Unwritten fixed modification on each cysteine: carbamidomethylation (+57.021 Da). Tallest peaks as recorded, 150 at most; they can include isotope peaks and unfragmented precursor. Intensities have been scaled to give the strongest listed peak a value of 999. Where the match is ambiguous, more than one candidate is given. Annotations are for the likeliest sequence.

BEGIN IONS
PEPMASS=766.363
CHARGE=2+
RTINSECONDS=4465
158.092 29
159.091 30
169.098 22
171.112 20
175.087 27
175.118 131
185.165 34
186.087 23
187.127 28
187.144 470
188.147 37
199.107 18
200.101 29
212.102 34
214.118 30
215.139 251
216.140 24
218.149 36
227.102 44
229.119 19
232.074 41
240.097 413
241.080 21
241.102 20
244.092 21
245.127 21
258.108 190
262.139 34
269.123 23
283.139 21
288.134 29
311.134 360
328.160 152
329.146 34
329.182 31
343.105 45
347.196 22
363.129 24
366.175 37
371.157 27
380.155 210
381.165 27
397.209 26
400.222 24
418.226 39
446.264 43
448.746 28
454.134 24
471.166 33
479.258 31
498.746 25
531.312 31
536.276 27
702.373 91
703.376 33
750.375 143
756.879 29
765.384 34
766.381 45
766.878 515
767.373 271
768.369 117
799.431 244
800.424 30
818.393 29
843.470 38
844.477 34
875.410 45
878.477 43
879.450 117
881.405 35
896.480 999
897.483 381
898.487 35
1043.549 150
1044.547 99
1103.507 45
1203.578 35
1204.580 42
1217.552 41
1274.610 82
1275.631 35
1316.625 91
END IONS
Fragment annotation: internal LG (171.11); internal QA (200.10); internal AC (232.07); b2-H2O (240.10); b2-NH3 (241.08); b2-H2O+i (241.10); internal FP (245.13); b2 (258.11); y2 (262.14); internal PGN (269.12); b3-H2O (311.13); b3 (329.15); internal PPGN (366.18); y8^2 (400.22); y4 (418.23); y9^2 (448.75); b4-H2O (471.17); internal PPGNL (479.26); y5 (531.31); y7 (702.37); y7+i (703.38); y8 (799.43); y9-H2O (878.48); y9-NH3 (879.45); y9 (896.48); y9+i (897.48); y9+2i (898.49); y10 (1043.55); y10+i (1044.55); y11 (1203.58); y11+i (1204.58); y12 (1274.61)
Sequence: EQACFPPGNLGVDK
Estimated confidence: 0.99
Other possibilities: none
Monoisotopic mass: 1530.7137 Da; Intensity explained: 51%; Cleavages seen: 9 of 13; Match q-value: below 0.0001; Taxon: Ruegeria pomeroyi; Observed mass: 1530.711 Da

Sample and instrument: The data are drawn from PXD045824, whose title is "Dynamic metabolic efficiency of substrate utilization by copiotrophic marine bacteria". Species listed for the study: Alteromonas macleodii and Ruegeria pomeroyi DSS-3. The sample: strain: DSS-3; material: cells; medium: acetate. The protease here was trypsin. Data acquired on Orbitrap Fusion.